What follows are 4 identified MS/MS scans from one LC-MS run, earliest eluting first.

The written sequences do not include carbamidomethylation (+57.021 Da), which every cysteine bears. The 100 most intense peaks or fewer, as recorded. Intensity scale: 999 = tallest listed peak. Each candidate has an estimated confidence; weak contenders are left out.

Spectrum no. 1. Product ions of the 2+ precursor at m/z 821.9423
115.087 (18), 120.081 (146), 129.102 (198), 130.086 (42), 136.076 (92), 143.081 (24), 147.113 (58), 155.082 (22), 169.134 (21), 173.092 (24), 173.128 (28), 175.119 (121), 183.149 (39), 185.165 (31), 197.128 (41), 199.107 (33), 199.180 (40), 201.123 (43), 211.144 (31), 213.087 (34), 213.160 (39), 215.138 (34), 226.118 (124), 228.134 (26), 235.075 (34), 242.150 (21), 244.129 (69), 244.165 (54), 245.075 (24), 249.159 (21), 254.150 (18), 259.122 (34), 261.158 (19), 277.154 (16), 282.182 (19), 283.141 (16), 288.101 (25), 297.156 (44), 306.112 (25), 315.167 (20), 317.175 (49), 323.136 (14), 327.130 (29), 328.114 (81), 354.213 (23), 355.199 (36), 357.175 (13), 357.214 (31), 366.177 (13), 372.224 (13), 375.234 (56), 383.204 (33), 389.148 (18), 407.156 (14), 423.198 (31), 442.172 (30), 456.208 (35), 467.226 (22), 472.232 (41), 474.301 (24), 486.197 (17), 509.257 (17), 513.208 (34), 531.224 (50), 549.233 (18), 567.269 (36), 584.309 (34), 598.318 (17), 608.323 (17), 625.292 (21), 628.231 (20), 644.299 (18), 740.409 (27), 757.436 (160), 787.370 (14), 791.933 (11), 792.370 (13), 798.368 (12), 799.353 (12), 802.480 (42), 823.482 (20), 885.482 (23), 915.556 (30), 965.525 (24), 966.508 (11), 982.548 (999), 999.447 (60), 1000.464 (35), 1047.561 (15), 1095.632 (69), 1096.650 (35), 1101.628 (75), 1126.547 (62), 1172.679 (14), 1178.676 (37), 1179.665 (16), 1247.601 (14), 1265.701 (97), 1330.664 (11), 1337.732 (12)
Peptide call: LENNAGELSGGLILSR
Assignment confidence: fairly high, 90%
Fragment matches:
  175.12 y1
  215.14 a2
  357.18 b3
  375.23 y3
  802.48 y8
  915.56 y9
  1101.63 y11

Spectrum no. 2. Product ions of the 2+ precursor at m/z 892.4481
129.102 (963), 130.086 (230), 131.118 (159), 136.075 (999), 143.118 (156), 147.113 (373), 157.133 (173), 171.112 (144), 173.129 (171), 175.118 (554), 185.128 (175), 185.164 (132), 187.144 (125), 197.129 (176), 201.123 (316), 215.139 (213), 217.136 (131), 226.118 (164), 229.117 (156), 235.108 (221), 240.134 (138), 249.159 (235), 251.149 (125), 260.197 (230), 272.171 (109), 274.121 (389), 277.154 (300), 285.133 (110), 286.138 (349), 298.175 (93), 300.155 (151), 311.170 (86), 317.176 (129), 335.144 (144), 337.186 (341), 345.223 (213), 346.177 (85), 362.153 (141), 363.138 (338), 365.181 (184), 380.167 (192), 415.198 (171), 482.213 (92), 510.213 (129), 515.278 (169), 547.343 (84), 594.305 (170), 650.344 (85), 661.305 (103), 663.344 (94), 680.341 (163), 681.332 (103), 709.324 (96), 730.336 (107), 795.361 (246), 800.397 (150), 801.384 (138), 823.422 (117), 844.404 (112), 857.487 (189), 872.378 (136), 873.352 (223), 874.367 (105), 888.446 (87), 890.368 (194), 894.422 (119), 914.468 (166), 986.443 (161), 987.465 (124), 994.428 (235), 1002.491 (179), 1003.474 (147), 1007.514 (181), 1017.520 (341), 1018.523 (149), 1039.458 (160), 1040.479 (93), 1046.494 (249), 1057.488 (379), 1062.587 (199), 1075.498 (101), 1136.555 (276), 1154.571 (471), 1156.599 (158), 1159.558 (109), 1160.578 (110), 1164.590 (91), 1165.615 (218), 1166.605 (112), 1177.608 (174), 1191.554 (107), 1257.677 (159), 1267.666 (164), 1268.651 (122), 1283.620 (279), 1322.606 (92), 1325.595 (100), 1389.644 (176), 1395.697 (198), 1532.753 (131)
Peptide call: ISGDKFELVDVFSGDR
Assignment confidence: fairly high, 90%
Could also be: QNHFTFDIAYTSVLK (very low, 5%)
Fragment matches (top candidate):
  173.13 a2
  175.12 y1
  201.12 b2
  240.13 b3-H2O
  680.34 y6
  795.36 y7
  894.42 y8
  1007.51 y9
  1136.56 y10
  1283.62 y11

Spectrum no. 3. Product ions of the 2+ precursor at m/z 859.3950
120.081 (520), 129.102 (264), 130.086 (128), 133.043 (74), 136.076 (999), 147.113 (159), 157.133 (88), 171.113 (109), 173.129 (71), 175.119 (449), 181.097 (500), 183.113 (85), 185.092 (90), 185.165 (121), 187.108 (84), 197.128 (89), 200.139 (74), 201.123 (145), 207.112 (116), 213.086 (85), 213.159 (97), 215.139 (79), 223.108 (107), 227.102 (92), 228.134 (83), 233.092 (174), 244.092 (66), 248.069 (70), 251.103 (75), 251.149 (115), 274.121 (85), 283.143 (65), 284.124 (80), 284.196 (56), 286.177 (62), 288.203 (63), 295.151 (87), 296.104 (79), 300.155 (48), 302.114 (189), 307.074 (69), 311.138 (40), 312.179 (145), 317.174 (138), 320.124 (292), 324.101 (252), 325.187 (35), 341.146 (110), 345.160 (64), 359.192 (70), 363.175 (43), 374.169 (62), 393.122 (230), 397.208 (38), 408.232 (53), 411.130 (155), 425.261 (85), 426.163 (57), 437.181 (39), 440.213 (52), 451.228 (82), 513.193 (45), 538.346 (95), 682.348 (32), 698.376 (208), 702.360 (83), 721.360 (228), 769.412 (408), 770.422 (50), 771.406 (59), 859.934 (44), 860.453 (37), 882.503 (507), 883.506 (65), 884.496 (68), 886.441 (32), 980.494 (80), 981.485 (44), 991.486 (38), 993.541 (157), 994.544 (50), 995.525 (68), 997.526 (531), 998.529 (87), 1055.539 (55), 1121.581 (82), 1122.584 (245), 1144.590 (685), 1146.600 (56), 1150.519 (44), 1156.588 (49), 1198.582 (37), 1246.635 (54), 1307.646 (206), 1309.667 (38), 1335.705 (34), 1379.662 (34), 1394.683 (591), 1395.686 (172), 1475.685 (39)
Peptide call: YCSYFDIACLLHR
Assignment confidence: high, 99%
Fragment matches:
  120.08 immonium F
  133.04 immonium C(cam)
  136.08 immonium Y
  175.12 y1
  223.11 int. SY-CO
  233.09 int. SY-H2O
  248.07 int. CS
  251.10 int. SY
  251.15 int. LH
  274.12 int. CL
  283.14 int. YF-CO
  295.15 y2-NH3
  296.10 a2
  300.16 int. DIA
  311.14 int. YF
  312.18 y2
  324.10 b2
  345.16 int. IAC
  393.12 b3-H2O
  408.23 y3-NH3
  411.13 b3
  425.26 y3
  426.16 int. YFD
  538.35 y4
  698.38 y5
  769.41 y6
  770.42 y6 isotope
  882.50 y7
  883.51 y7 isotope
  980.49 y8-NH3
  997.53 y8
  998.53 y8 isotope
  1144.59 y9
  1307.65 y10
  1394.68 y11
  1395.69 y11 isotope

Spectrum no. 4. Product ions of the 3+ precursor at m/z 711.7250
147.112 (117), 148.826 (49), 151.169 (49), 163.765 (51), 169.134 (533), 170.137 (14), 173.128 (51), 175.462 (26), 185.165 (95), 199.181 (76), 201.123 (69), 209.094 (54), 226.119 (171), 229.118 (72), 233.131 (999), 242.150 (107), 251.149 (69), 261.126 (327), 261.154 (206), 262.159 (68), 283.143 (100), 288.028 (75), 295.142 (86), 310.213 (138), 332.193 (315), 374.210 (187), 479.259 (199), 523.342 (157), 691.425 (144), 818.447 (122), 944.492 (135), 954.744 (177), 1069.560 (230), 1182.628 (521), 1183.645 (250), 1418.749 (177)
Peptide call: M(ox)LLEDELRDVVILVFANK
Assignment confidence: fairly high, 90%
Fragment matches:
  147.11 y1
  233.13 a2
  261.13 b2
  261.15 y2
  262.16 y2 isotope
  310.21 b3-CH4SO
  332.19 y3
  374.21 b3
  479.26 y4

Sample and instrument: The origin of the sample is Schistosoma mansoni. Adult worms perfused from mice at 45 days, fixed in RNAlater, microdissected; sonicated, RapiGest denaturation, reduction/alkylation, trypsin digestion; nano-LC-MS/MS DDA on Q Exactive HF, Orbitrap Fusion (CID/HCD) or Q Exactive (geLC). Sample details: material: male posterior third (back end); time: adult, 45 days after mouse infection; sex: male. Protease used: trypsin.